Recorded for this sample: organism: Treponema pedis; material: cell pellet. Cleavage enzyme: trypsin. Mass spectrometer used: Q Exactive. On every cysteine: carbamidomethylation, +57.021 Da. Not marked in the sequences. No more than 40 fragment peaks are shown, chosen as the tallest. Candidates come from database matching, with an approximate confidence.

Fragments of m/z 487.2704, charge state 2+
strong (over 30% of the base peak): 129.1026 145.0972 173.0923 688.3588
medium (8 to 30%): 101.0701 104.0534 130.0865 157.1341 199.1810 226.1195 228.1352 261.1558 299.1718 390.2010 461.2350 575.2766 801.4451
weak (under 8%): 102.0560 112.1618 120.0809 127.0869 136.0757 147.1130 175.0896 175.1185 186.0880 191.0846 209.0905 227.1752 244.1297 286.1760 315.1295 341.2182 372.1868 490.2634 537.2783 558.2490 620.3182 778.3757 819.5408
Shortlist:
#1 TAILNAENK (confident)
Theoretical neutral mass: 972.5240 Da
Precursor error: +2.3 ppm
Explained intensity: 79%
Protein: Uncharacterized protein (TPE_2770, S5ZRC1)
Residues: 360-368
Measured neutral mass: 972.526 Da
Fragment assignments: a_2+ = 145.0972, b_2+ = 173.0923, y_6+ = 688.3588, y_1-H2O+ = 129.1026, y_2+ = 261.1558, y_5+ = 575.2766, y_7+ = 801.4451, y_4+ = 461.2350, internal IL-CO = 199.1810, internal LNA = 299.1718, internal LN = 228.1352, y_3+ = 390.2010, y_1-NH3+ = 130.0865, y_1+ = 147.1130, y_2-NH3+ = 244.1297, b_3+ = 286.1760, y_3-H2O+ = 372.1868, internal NA = 186.0880, E immonium = 102.0560, y_5-NH3+ = 558.2490, internal IL = 227.1752, internal ILN = 341.2182, internal NAE = 315.1295